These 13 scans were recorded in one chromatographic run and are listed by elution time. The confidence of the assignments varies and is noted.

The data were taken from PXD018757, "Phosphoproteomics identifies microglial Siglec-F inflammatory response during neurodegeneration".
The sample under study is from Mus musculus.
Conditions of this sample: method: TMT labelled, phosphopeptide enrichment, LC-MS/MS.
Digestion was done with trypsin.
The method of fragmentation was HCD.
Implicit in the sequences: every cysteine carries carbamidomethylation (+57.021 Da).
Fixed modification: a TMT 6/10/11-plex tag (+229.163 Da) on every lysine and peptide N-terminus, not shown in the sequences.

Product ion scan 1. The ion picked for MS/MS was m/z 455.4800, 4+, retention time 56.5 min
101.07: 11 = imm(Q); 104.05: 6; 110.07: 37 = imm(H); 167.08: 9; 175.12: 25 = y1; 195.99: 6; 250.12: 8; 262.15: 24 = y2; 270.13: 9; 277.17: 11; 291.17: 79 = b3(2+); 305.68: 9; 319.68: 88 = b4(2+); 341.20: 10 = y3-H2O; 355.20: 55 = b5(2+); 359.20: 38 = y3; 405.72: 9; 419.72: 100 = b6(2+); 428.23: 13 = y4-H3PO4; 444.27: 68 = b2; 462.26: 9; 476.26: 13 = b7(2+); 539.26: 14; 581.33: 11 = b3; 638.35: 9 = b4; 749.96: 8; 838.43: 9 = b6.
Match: VDHGAEIITQS(+79.97)PSR
Reliability: firm, 98%
Modifications: phosphorylation on S11
Mass error: +1.8 ppm
Intensity explained: 86%

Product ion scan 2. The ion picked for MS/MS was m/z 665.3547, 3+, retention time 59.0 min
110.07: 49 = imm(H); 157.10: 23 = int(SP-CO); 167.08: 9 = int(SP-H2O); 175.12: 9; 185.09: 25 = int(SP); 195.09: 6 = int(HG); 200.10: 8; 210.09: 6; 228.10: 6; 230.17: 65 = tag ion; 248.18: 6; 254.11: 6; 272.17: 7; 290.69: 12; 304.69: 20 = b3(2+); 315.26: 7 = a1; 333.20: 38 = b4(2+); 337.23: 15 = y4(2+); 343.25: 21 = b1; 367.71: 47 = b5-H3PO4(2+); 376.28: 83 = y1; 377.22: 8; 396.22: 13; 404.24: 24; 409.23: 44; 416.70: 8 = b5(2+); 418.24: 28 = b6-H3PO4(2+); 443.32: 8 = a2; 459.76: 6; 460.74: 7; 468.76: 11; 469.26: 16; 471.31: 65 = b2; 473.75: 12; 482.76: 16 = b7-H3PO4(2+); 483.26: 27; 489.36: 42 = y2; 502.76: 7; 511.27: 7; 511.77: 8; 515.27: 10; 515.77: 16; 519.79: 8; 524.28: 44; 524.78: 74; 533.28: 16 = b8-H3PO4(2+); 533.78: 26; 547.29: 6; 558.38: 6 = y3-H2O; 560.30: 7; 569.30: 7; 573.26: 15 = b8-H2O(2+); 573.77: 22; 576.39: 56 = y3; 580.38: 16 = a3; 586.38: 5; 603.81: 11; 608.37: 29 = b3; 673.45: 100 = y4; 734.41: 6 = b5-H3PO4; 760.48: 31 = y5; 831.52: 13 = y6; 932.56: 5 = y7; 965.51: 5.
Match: LQHGS(+79.97)TETASPSIK
Reliability: firm, 98%
Modifications: phosphorylation on S5
Mass error: +6.8 ppm
Intensity explained: 64%

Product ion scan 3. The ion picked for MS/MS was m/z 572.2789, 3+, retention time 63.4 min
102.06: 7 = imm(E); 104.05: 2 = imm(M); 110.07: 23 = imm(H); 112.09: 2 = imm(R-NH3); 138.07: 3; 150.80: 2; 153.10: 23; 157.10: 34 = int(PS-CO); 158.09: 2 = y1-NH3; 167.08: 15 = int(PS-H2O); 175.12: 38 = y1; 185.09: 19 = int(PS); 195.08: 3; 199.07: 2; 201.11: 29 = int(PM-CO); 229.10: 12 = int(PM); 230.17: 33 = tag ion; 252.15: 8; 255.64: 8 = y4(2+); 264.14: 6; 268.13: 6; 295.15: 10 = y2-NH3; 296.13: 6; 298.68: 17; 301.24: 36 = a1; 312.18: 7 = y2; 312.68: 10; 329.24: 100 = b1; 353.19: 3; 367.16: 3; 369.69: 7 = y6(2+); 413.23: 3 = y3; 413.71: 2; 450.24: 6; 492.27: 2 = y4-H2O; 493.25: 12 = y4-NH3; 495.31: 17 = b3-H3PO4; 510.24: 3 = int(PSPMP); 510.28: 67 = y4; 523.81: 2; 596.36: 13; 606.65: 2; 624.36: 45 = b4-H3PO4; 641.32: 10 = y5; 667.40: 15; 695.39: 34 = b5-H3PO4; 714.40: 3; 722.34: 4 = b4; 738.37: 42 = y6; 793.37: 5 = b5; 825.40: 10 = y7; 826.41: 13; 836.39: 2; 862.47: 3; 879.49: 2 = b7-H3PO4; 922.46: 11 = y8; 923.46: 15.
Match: VPS(+79.97)EAPSPMPTHR
Reliability: firm, 99%
Modifications: phosphorylation on S3
Mass error: +2.1 ppm
Intensity explained: 80%

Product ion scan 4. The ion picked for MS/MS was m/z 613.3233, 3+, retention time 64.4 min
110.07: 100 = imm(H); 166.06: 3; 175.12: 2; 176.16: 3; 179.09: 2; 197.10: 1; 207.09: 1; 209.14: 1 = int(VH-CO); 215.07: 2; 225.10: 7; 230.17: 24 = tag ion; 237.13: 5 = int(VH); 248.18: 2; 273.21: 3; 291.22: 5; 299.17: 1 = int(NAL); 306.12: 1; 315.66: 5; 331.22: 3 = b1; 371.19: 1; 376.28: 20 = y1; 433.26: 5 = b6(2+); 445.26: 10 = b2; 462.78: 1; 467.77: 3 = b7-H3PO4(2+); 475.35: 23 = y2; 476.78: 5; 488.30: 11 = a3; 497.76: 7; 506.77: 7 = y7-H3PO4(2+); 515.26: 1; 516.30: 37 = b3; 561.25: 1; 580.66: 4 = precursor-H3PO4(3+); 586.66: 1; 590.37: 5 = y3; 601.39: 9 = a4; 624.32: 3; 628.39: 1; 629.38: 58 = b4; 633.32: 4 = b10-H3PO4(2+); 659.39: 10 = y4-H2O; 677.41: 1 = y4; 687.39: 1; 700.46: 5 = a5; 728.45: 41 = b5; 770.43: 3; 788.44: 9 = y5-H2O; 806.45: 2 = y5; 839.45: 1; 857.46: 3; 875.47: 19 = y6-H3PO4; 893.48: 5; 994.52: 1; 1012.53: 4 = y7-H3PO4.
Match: TNALVHS(+79.97)ESDVK
Reliability: good, 95%
Modifications: phosphorylation on S7
Mass error: +5.0 ppm
Intensity explained: 85%

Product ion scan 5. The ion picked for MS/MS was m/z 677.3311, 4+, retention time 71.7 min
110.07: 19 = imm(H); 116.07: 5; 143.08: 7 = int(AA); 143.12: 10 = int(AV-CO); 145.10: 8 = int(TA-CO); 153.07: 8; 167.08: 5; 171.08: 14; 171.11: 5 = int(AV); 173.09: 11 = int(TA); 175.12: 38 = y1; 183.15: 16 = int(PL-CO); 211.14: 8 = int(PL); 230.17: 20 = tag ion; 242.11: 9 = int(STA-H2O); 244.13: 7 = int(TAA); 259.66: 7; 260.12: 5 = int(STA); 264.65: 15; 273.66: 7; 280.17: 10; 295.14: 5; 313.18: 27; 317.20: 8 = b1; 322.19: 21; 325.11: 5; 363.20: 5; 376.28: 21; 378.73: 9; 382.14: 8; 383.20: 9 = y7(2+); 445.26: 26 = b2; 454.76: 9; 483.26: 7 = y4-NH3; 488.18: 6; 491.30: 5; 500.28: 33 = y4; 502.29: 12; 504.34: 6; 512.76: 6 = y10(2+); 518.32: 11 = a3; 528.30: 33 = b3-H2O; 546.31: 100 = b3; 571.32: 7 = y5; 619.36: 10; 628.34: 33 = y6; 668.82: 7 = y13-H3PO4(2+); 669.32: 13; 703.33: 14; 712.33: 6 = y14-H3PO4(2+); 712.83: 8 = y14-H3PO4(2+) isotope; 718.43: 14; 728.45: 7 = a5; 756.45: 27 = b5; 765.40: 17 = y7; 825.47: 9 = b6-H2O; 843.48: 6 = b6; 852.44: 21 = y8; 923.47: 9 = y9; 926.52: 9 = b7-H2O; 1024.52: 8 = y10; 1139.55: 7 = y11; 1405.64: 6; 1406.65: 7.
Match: SQTPLSTAAVSS(+79.97)QDTASHGAPLDR
Reliability: good, 85%
Other candidates: SQTPLSTAAVS(+79.97)SQDTASHGAPLDR - speculative, 10%
The doubt is over which residue is modified.
Modifications: phosphorylation on S12
Mass error: +3.4 ppm
Intensity explained: 68%

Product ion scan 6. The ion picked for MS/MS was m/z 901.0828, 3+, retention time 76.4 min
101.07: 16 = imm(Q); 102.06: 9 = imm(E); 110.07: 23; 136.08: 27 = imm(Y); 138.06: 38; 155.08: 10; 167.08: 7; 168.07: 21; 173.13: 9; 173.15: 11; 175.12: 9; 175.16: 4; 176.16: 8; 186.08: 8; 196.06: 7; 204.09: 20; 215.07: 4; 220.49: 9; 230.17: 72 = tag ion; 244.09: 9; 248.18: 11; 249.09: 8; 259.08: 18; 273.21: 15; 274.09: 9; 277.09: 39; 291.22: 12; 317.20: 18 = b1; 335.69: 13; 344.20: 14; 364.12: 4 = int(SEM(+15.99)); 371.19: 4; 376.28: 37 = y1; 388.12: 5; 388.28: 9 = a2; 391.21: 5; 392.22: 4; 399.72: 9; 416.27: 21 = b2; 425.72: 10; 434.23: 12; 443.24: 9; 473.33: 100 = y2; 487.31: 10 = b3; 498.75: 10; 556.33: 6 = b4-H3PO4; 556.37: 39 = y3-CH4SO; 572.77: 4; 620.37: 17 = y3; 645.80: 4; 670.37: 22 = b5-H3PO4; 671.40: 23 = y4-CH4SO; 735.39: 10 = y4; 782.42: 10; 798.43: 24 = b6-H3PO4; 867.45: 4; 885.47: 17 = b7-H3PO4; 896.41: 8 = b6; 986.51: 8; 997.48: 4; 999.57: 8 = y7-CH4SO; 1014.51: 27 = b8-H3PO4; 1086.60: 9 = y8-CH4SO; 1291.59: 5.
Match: SVAS(+79.97)NQSEM(+15.99)EYSSLQDM(+15.99)PK
Reliability: firm, 99%
Modifications: phosphorylation on S4, oxidation on M9 and oxidation on M17
Mass error: +7.4 ppm
Intensity explained: 55%

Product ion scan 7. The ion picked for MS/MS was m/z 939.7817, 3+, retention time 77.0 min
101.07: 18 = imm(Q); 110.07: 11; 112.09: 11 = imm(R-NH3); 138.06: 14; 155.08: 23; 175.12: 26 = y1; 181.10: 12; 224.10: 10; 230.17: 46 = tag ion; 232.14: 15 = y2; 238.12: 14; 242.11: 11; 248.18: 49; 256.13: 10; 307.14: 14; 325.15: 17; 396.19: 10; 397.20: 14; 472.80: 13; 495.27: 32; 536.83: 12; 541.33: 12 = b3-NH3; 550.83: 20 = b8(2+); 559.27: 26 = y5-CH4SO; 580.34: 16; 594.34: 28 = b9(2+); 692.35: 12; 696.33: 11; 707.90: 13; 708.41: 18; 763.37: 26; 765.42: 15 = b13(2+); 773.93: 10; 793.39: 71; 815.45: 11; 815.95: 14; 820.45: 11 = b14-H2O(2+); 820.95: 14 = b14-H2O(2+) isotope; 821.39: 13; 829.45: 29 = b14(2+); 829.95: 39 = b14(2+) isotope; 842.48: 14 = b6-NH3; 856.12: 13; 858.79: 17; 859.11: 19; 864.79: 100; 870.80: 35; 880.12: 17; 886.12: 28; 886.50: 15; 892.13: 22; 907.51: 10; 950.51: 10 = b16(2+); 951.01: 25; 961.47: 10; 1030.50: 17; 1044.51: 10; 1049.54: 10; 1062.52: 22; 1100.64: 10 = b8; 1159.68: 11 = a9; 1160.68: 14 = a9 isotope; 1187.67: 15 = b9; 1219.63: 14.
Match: TARPFGIQSPGTSQIEQS(+79.97)PM(+15.99)M(+15.99)GR
Reliability: good, 90%
Modifications: phosphorylation on S18, oxidation on M20 and oxidation on M21
Mass error: +1.5 ppm
Intensity explained: 31%

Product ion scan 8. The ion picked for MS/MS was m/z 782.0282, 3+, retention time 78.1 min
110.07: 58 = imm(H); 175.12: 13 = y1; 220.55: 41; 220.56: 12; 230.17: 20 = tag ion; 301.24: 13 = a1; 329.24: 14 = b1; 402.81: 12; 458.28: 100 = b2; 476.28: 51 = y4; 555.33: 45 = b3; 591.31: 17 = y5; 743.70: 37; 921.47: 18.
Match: VEPPHS(+79.97)SHEDLTDDLSTR
Reliability: speculative, 35%
Other candidates: VEPPHSSHEDLT(+79.97)DDLSTR - speculative, 30%; VEPPHSS(+79.97)HEDLTDDLSTR - speculative, 25%
The doubt is over which residue is modified.

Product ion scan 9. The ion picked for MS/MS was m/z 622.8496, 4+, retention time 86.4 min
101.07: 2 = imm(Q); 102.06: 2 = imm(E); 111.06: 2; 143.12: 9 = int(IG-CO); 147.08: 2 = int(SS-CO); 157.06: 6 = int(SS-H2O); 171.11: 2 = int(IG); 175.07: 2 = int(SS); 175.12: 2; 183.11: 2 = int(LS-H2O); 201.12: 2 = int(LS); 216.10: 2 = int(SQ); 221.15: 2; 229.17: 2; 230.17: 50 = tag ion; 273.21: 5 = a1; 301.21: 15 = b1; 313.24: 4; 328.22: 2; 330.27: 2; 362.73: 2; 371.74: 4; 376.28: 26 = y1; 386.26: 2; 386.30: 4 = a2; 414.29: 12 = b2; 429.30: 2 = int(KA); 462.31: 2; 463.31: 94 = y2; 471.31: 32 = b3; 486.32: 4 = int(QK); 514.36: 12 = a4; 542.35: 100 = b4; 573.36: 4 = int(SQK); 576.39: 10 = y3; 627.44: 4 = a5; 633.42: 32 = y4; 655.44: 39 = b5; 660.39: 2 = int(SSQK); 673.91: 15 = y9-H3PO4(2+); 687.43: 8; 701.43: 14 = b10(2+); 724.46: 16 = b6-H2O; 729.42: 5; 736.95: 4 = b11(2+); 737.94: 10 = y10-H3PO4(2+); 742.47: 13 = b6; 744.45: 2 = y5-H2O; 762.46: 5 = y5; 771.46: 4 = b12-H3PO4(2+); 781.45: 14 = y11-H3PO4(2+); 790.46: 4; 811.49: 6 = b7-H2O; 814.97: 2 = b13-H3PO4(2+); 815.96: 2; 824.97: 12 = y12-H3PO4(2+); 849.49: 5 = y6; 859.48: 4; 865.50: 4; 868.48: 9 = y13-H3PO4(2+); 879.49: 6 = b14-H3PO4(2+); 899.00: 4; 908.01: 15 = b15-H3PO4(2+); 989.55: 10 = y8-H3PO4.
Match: AIGALSSSQKAS(+79.97)SEGLSK
Reliability: good, 90%
Other candidates: AIGALSSSQKASS(+79.97)EGLSK - speculative, 5%
The doubt is over which residue is modified.
Modifications: phosphorylation on S12
Mass error: +5.6 ppm
Intensity explained: 92%

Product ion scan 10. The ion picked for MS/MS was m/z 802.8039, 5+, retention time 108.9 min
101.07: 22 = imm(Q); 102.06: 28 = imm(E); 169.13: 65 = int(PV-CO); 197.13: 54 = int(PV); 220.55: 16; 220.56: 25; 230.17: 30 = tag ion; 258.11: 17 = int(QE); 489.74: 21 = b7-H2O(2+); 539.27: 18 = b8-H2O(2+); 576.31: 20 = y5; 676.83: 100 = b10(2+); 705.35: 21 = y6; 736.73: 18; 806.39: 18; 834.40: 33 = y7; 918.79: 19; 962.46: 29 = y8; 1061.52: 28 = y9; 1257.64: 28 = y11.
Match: RGTVEGS(+79.97)VQEVQEEKEAEASAPVVQEESSINR
Reliability: speculative, 35%
Other candidates: RGT(+79.97)VEGSVQEVQEEKEAEASAPVVQEESSINR - speculative, 20%; something else - tentative, 45%
The doubt is over which residue is modified.

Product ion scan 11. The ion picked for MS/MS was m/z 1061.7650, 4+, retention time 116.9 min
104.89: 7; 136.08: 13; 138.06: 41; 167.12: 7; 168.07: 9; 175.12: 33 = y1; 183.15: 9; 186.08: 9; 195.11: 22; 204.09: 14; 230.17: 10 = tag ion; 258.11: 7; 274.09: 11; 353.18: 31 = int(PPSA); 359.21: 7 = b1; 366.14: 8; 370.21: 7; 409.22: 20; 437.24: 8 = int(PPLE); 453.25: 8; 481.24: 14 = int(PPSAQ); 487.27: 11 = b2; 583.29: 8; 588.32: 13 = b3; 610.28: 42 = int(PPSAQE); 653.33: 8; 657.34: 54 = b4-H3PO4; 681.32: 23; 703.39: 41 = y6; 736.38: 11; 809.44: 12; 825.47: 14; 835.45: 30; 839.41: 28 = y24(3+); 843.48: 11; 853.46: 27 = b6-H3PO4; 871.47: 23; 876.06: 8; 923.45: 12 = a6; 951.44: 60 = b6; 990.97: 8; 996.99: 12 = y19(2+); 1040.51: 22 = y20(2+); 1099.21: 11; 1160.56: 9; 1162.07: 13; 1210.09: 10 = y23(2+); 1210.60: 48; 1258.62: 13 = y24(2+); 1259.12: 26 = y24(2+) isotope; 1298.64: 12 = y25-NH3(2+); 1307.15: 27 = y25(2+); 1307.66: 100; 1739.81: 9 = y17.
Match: EQTS(+79.97)PVPPSAQEAPPPLESPRPPGPPATSGCDLAGTWR
Reliability: good, 90%
Modifications: phosphorylation on S4
Mass error: +1.4 ppm
Intensity explained: 50%

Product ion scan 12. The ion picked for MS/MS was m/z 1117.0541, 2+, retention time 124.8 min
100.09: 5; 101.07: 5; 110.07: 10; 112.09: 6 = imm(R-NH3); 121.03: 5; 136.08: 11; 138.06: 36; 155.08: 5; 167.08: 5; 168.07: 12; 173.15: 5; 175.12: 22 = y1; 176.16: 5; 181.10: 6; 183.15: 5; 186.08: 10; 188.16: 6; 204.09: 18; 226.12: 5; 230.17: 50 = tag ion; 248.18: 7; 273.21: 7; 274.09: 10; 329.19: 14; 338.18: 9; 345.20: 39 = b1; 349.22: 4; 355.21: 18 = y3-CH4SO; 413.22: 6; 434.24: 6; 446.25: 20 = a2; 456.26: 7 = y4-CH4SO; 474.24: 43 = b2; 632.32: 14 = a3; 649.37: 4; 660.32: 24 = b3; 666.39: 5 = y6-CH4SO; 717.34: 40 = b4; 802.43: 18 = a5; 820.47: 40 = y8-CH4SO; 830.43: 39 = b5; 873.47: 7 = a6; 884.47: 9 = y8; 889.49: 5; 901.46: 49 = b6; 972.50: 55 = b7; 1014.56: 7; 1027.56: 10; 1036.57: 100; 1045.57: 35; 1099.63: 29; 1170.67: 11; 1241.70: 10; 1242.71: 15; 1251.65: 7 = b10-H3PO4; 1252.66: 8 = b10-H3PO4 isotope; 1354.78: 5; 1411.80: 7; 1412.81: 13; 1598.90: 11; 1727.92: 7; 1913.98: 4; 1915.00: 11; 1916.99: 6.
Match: DEWGLAAPIS(+79.97)PGPLTPM(+15.99)R
Reliability: good, 95%
Modifications: phosphorylation on S10 and oxidation on M17
Mass error: +3.7 ppm
Intensity explained: 51%

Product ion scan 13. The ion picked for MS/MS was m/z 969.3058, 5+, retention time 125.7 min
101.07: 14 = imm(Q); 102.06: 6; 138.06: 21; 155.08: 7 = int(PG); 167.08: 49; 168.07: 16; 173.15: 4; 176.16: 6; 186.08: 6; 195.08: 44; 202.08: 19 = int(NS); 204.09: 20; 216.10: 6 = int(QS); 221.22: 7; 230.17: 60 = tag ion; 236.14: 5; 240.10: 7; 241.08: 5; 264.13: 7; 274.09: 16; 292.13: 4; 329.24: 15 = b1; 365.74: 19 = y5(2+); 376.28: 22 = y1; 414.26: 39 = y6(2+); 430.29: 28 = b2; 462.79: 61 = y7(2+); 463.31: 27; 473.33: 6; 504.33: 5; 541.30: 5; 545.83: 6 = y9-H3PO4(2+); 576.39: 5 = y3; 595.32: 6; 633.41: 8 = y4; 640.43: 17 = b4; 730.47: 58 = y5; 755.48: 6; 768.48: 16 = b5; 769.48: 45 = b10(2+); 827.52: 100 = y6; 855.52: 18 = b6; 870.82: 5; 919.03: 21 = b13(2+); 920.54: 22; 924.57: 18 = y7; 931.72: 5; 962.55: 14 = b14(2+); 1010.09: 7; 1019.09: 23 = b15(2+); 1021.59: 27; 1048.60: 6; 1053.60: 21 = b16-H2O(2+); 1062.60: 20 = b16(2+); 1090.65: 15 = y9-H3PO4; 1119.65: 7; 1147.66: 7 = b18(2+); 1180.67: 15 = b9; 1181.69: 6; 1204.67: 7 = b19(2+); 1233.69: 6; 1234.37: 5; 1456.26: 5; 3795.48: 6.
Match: VTPLQSPIDKPSDSLSIGNGDNSQQISNSDTPS(+79.97)PPPGLSK
Reliability: good, 95%
Modifications: phosphorylation on S33
Mass error: +7.1 ppm
Intensity explained: 65%